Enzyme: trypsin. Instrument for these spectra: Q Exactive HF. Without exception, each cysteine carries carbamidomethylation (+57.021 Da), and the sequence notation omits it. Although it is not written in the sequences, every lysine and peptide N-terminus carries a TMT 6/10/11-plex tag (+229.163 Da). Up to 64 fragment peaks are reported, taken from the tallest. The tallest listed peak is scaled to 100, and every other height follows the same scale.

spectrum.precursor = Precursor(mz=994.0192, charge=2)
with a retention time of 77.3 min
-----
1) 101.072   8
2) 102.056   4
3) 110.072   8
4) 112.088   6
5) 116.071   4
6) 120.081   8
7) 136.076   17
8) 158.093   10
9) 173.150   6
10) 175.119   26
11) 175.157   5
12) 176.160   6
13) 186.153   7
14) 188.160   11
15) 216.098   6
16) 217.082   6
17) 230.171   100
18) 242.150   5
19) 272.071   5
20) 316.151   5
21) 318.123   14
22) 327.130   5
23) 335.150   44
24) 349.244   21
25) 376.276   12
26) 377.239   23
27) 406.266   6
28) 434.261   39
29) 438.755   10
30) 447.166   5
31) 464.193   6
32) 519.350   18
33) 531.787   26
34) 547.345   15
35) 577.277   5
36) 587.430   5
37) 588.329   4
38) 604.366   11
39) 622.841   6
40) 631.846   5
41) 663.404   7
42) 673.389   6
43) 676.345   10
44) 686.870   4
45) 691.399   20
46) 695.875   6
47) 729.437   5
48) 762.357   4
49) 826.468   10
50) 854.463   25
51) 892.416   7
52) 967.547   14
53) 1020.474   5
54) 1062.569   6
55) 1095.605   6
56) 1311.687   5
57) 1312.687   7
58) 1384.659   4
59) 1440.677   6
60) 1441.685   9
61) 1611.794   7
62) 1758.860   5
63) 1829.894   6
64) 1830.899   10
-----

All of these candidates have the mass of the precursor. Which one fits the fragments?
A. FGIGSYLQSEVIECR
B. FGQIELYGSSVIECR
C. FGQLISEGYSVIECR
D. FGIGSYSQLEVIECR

The peptide is FGIGSYLQSEVIECR (A). For the b and y ions, the match counts are 17 for A, 8 for B, 8 for C and 13 for D.

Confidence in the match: 0.99
Ions assigned:
mz,ion
101.07,imm. Q
102.06,imm. E
112.09,imm. R-NH3
120.08,imm. F
136.08,imm. Y
158.09,y1-NH3
175.12,y1
216.10,int QS
217.08,int SE
230.17,whole tag
242.15,int LQ
316.15,int SEV
318.12,y2-NH3
335.15,y2
349.24,a1
377.24,b1
406.27,a2
434.26,b2
447.17,y3-NH3
464.19,y3
519.35,a3
547.35,b3
577.28,y4
604.37,b4
663.40,a5
673.39,b5-H2O
676.35,y5
691.40,b5
826.47,a6
854.46,b6
892.42,y7
967.55,b7
1020.47,y8
1095.61,b8
1311.69,b10
1312.69,b10 13C
1440.68,y12
1441.69,y12 13C